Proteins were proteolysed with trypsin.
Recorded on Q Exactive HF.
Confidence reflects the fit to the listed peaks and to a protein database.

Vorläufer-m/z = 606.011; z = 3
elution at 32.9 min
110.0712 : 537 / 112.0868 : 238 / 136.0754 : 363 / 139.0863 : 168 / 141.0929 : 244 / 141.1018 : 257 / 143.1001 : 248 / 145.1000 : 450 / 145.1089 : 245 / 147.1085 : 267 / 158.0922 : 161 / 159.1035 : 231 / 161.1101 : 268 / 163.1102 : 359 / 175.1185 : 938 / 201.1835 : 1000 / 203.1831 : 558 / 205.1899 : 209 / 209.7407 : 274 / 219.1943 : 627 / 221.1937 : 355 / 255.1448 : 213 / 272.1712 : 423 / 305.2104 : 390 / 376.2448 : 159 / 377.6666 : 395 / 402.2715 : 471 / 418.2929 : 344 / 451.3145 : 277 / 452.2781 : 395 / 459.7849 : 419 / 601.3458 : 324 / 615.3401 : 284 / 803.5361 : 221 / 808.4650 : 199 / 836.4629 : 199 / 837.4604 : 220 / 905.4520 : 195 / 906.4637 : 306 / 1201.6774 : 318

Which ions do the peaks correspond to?
175.12 = y1 | 272.17 = y2 | 803.54 = y4 | 402.27 = y4^2+ | 459.78 = y5^2+ | 1201.68 = y8 | 601.35 = y8^2+ | 452.28 = b1 | 615.34 = b2 | 158.09 = y1-NH3 | 255.14 = y2-NH3 | 112.09 = imm. R-NH3 | 136.08 = imm. Y | 305.21 = intact tag

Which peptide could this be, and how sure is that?
(+304.21)-FYPADDVK(+304.21)PR
Conf.: firm